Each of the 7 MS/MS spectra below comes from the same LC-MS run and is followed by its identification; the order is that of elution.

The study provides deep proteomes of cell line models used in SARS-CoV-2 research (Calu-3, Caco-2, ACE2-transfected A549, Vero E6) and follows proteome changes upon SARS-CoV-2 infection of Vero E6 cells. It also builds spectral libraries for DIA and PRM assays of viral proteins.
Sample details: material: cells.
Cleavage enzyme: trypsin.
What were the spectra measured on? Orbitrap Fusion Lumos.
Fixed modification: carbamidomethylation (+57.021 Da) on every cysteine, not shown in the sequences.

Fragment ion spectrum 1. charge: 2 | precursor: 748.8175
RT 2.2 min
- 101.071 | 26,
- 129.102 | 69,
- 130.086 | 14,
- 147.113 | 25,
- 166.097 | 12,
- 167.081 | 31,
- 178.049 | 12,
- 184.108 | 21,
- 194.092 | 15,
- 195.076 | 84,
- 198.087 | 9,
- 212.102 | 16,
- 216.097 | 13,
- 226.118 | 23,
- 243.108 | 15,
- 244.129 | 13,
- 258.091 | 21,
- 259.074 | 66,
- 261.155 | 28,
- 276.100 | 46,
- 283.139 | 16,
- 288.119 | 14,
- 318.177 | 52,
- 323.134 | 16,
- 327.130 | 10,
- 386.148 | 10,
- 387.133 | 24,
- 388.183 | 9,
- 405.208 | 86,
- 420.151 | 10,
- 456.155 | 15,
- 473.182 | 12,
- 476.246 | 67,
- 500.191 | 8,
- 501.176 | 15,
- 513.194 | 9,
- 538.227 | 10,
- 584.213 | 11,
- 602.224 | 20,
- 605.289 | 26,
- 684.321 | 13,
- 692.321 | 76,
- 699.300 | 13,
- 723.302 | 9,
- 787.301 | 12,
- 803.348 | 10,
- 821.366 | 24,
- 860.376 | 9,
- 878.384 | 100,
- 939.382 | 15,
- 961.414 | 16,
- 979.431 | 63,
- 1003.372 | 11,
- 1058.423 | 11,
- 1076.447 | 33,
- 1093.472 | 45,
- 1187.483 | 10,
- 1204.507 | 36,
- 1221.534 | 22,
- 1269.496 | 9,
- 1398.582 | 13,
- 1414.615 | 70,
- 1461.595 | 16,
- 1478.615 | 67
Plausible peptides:
1. QM[Oxidation]QNTGESEASGNK (almost certain)
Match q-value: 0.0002
Ions assigned: a1 = 101.071, y1-H2O = 129.102, y1-NH3 = 130.086, y1 = 147.113, int NT-H2O = 198.087, b2-CH4SO = 212.102, int NT = 216.097, int QN = 243.108, y2-NH3 = 244.129, b2-H2O = 258.091, b2-NH3 = 259.074, y2 = 261.155, b2 = 276.100, int TGE = 288.119, y3 = 318.177, b3-H2O = 386.148, b3-NH3 = 387.133, y4-NH3 = 388.183, y4 = 405.208, y5 = 476.246, b4-H2O = 500.191, b4-NH3 = 501.176, b5-NH3 = 602.224, y6 = 605.289, y7 = 692.321, b7-H2O = 787.301, y8-H2O = 803.348, y8 = 821.366, y9-H2O = 860.376, y9 = 878.384, y10-H2O = 961.414, y10 = 979.431, b9-H2O = 1003.372, y11-NH3 = 1076.447, y11 = 1093.472, y12-NH3 = 1204.507, y12 = 1221.534

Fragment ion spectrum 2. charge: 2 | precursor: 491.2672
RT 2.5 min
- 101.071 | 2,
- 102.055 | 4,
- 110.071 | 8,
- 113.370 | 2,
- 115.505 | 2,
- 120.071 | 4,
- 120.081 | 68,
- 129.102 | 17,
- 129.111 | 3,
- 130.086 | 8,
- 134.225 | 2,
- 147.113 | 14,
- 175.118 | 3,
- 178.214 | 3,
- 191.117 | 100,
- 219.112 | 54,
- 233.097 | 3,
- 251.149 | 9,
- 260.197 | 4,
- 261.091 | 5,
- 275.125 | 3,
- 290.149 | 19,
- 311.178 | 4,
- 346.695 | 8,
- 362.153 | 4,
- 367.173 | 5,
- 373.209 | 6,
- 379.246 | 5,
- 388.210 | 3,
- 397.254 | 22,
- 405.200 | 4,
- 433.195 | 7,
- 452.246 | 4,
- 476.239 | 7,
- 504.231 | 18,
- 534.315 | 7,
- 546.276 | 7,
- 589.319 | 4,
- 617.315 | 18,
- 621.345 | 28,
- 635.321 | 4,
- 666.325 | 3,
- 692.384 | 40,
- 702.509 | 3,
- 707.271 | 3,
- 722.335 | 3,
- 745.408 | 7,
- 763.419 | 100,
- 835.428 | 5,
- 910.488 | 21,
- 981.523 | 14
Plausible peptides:
1. AFAASHHLK (almost certain)
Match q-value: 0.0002
Ions assigned: H immonium = 110.071, F immonium = 120.081, y1-H2O = 129.102, y1-NH3 = 130.086, y1 = 147.113, a2 = 191.117, b2 = 219.112, int HL = 251.149, y2 = 260.197, int HH = 275.125, b3 = 290.149, y5(2+) = 311.178, y6(2+) = 346.695, int AASH = 367.173, y7-H2O(2+) = 373.209, y3-H2O = 379.246, int HHL = 388.210, y3 = 397.254, int ASHH = 433.195, y4 = 534.315, y5 = 621.345, y6 = 692.384, b7 = 722.335, y7-H2O = 745.408, y7 = 763.419, y8 = 910.488, parent = 981.523

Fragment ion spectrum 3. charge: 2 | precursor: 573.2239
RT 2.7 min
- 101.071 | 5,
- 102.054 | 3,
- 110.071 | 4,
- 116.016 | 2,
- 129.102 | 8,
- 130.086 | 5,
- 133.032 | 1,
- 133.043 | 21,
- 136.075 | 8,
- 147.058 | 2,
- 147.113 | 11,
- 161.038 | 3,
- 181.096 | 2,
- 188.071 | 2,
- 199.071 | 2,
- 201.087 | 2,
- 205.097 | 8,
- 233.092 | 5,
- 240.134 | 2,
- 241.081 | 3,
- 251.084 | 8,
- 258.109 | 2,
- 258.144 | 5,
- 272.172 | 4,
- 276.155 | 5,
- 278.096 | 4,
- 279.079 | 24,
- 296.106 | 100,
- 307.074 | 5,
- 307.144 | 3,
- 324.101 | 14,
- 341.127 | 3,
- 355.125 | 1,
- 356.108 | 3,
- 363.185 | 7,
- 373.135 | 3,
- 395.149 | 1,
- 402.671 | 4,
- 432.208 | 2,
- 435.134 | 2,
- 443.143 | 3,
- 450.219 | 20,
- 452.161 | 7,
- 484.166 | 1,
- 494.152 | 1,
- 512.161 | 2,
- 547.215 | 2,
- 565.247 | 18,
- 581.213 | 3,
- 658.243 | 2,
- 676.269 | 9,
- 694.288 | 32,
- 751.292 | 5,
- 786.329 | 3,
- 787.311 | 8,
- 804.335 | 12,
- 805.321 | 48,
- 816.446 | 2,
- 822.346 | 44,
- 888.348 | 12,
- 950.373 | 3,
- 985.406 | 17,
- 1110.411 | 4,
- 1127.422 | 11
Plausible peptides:
1. CYQEDSSEK (almost certain)
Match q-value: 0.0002
Ions assigned: Q immonium = 101.071, E immonium = 102.054, y1-H2O = 129.102, y1-NH3 = 130.086, a1 = 133.043, Y immonium = 136.075, y1 = 147.113, int QE = 258.109, y2-H2O = 258.144, y2 = 276.155, a2 = 296.106, b2 = 324.101, int QED-H2O = 355.125, y3 = 363.185, int QED = 373.135, y7-H2O(2+) = 402.671, y4-H2O = 432.208, b3-NH3 = 435.134, y4 = 450.219, b3 = 452.161, y5 = 565.247, y6 = 694.288, y7-H2O = 804.335, y7-NH3 = 805.321, y7 = 822.346, y8 = 985.406

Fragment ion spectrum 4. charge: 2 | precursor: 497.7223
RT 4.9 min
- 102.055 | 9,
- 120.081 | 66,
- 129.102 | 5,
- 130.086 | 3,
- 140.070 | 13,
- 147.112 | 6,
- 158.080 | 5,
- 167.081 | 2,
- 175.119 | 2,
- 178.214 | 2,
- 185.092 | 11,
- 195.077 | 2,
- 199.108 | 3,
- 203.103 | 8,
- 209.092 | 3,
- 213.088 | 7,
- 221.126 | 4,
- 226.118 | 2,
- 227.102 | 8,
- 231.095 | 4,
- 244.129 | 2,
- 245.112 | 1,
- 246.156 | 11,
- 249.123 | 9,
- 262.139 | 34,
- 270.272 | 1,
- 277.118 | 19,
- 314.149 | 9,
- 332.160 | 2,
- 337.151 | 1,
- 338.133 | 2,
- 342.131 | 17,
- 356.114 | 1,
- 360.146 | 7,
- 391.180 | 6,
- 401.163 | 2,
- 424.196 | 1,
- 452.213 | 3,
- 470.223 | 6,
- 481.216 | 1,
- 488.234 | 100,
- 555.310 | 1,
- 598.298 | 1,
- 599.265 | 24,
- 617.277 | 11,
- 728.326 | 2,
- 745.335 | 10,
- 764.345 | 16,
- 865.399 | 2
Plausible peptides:
1. ETFEPEDK (almost certain)
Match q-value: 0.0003
Ions assigned: a1 = 102.055, F immonium = 120.081, y1-H2O = 129.102, y1-NH3 = 130.086, y1 = 147.112, int EP-CO = 199.108, a2 = 203.103, int EP-H2O = 209.092, b2-H2O = 213.088, int TF-CO = 221.126, int EP = 227.102, b2 = 231.095, y2-H2O = 244.129, y2-NH3 = 245.112, int TF = 249.123, y2 = 262.139, int FE = 277.118, int PED = 342.131, y3 = 391.180, y7-H2O(2+) = 424.196, y4-H2O = 470.223, y4 = 488.234, y5-H2O = 599.265, y5 = 617.277, y6 = 764.345, y7 = 865.399

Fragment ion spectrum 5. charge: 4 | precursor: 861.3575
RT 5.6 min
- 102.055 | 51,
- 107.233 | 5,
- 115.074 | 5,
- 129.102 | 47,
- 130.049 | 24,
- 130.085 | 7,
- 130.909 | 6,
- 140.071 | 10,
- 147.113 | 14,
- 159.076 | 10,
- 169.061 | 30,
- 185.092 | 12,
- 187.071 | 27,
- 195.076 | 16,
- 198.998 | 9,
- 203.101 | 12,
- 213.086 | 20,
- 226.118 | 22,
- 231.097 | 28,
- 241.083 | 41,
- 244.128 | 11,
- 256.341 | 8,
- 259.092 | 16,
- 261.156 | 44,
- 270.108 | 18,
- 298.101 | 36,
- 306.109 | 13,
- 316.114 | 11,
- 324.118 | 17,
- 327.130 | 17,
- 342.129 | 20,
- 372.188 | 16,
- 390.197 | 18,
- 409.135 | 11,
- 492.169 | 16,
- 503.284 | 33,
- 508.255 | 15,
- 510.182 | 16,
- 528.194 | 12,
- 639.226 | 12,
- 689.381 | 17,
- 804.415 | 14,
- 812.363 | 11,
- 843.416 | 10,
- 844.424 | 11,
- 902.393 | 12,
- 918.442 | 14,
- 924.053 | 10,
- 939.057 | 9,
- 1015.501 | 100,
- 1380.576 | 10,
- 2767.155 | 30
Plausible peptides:
1. EGEETEGSEEDDKENDKTEEM[Oxidation]PNDSVLENK (highly likely)
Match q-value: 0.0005
Ions assigned: a1 = 102.055, y1-H2O = 129.102, y1-NH3 = 130.085, y1 = 147.113, a2 = 159.076, b2-H2O = 169.061, b2 = 187.071, int ET-CO = 203.101, int ET-H2O = 213.086, int ET = 231.097, int EE-H2O = 241.083, y2-NH3 = 244.128, int EE = 259.092, y2 = 261.156, b3-H2O = 298.101, b3 = 316.114, int PND = 327.130, y3-H2O = 372.188, y3 = 390.197, y4 = 503.284, y9(2+) = 508.255, b5-H2O = 528.194, y6 = 689.381, y7 = 804.415, y8 = 918.442, y9 = 1015.501

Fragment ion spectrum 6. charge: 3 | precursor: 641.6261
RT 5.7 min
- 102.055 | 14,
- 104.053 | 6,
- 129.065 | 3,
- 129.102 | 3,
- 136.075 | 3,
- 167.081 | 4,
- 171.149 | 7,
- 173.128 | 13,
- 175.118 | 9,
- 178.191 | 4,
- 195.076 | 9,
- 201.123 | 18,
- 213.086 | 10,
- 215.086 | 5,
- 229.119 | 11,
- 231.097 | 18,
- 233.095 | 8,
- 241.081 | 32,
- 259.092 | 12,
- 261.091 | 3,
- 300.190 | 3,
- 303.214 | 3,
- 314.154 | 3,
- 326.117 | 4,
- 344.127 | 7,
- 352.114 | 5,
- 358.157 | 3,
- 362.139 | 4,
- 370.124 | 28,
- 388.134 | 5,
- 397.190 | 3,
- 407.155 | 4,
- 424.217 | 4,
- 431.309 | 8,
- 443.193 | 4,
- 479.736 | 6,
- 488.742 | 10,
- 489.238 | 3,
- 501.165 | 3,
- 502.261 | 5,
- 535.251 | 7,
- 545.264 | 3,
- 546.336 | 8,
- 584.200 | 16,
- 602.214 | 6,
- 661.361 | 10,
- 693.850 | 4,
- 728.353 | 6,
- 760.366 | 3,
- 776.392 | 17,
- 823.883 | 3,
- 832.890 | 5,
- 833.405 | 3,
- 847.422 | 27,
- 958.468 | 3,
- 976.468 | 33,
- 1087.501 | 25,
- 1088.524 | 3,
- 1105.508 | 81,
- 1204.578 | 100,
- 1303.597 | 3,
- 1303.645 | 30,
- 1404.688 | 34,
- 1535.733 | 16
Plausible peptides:
1. EEEMTVVEEADDDKKR (almost certain)
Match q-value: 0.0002
Ions assigned: a1 = 102.055, M immonium = 104.053, int TV-CO = 173.128, y1 = 175.118, int TV = 201.123, int MT-H2O = 215.086, int VE = 229.119, a2 = 231.097, int MT = 233.095, b2-H2O = 241.081, b2 = 259.092, int EM = 261.091, int TVV = 300.190, y2 = 303.214, int EMT-H2O = 344.127, int VEE = 358.157, int EMT = 362.139, b3-H2O = 370.124, b3 = 388.134, y7(2+) = 424.217, y3 = 431.309, y8-H2O(2+) = 479.736, y8(2+) = 488.742, b4-H2O = 501.165, y4 = 546.336, b5-H2O = 602.214, y5 = 661.361, y12-H2O(2+) = 693.850, y6 = 776.392, y14-H2O(2+) = 823.883, y14(2+) = 832.890, y7 = 847.422, y8 = 976.468, y9-H2O = 1087.501, y9 = 1105.508, y10 = 1204.578, y11 = 1303.645, y12 = 1404.688, y13 = 1535.733

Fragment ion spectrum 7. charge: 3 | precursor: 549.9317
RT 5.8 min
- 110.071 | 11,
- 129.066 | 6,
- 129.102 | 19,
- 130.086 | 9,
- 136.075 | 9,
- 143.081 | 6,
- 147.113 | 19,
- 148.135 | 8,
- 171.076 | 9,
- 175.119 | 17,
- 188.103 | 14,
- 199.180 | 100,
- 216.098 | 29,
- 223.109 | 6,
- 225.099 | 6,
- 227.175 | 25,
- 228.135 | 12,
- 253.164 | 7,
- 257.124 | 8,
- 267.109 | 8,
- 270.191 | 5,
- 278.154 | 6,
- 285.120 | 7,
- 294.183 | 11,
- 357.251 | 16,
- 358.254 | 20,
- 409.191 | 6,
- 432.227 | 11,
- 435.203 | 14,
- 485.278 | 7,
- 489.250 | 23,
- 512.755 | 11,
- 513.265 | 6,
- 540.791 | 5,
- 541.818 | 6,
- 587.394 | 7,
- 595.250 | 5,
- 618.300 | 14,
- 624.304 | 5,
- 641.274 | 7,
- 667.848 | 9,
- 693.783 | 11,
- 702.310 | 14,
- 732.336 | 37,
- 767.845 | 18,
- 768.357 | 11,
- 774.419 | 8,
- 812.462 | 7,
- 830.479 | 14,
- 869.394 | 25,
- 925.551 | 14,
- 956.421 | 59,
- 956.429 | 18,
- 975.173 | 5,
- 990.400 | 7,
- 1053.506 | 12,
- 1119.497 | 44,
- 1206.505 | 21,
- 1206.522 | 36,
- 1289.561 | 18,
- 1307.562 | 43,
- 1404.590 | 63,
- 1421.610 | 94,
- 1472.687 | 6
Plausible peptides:
1. LLNTSYSHNEGPGMK (almost certain)
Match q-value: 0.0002
Ions assigned: H immonium = 110.071, y1-H2O = 129.102, y1-NH3 = 130.086, Y immonium = 136.075, y1 = 147.113, int NT-CO = 188.103, a2 = 199.180, int NT = 216.098, int SH = 225.099, b2 = 227.175, int LN = 228.135, y2 = 278.154, y4 = 432.227, y8(2+) = 435.203, y5 = 489.250, y11-NH3(2+) = 595.250, y6 = 618.300, y13-H2O(2+) = 702.310, y7 = 732.336, y14(2+) = 767.845, y8 = 869.394, y9 = 956.429, y10 = 1119.497, y11 = 1206.522, y12-H2O = 1289.561, y12 = 1307.562, y13-NH3 = 1404.590, y13 = 1421.610